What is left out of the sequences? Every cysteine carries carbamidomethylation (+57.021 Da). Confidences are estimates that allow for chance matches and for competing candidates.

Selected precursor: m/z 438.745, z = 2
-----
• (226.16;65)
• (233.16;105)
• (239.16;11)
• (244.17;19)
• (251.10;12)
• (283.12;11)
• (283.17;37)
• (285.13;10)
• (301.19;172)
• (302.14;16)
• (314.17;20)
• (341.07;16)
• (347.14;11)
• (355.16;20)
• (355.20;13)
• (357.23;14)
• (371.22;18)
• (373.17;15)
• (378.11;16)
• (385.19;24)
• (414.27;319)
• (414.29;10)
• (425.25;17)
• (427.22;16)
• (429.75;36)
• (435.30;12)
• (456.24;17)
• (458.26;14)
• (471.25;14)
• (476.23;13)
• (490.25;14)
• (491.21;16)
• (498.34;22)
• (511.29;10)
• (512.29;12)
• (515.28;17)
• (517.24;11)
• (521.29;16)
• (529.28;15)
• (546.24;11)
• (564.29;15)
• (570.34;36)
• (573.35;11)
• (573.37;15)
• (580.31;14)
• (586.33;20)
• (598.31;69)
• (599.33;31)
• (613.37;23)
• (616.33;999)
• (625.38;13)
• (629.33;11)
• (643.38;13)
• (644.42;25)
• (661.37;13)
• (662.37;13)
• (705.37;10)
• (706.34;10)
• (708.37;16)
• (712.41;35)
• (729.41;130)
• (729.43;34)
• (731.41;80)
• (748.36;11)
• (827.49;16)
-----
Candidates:
- FISDLGPK, probability 99%
Calculated monoisotopic mass: 875.4753 Da; Intensity explained: 63%; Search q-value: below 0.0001; Source protein: Arginine N-succinyltransferase, beta chain (CCNA_00617, A0A0H3C7E0); Protein positions: 214-221; Protein's organism: Caulobacter vibrioides; Precursor neutral mass: 875.475 Da; Stretches of unproven order: S3-D4, P7-K8
Identified fragments:
mz,ion
226.16,y2-18
233.16,a2
244.17,y2
301.19,y3
414.27,y4
511.29,y5-18
616.33,y6
729.41,y7

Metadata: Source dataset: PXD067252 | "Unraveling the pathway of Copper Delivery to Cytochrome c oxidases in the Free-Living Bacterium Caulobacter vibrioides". The sample under study is from Caulobacter vibrioides NA1000. Sample details: strain: NA1000; material: whole cells. The protease used was trypsin. Instrument = timsTOF Pro.